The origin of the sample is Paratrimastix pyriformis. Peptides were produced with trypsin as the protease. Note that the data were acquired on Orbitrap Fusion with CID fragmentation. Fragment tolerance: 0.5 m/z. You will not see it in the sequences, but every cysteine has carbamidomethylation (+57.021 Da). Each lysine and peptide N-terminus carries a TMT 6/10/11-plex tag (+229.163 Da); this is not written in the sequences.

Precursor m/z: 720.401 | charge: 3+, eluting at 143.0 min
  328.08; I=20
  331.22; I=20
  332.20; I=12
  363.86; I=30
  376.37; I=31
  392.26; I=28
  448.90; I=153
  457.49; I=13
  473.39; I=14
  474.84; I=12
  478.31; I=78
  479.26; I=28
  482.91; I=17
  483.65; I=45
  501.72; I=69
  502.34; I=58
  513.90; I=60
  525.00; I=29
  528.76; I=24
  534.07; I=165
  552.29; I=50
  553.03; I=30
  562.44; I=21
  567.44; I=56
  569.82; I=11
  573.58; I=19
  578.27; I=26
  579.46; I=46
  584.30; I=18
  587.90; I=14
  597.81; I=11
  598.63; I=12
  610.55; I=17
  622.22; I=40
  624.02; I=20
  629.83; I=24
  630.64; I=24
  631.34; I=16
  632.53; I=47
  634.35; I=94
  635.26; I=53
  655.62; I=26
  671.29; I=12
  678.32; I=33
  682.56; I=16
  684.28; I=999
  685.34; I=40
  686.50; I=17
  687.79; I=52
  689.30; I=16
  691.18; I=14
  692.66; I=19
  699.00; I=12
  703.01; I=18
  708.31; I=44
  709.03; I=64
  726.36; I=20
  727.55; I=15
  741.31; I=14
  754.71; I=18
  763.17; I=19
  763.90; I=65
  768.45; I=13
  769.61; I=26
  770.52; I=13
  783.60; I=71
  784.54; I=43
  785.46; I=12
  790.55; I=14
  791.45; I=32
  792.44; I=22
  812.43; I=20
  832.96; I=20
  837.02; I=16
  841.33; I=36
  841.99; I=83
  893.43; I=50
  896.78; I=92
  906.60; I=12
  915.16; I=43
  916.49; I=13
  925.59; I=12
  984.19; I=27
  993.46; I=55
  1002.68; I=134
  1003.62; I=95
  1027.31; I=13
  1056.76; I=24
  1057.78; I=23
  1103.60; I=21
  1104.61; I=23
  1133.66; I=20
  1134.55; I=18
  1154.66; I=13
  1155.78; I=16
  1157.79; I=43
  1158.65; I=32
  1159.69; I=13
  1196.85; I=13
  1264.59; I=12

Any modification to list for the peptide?
The answer is no.

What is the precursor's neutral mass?
A neutral mass of 2158.181 Da follows from (m/z − 1.00728) × 3.

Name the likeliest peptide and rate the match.
1) ILQAAGLCTPDGVGVFGVR: confident

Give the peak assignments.
478.31 y4, 634.35 y6, 1002.68 y10, 1103.60 y11, 632.53 y12++, 655.62 b4, 783.60 b6, 896.78 b7, 448.90 b7++, 1056.76 b8, 1157.79 b9, 579.46 b9++, 915.16 b16++, 567.44 b3-NH3, 479.26 y4 iso1, 784.54 b6 iso1, 1003.62 y10 iso1, 1158.65 b9 iso1

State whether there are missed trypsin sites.
None.

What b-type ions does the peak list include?
b4, b6, b7, b8, b9 and b16.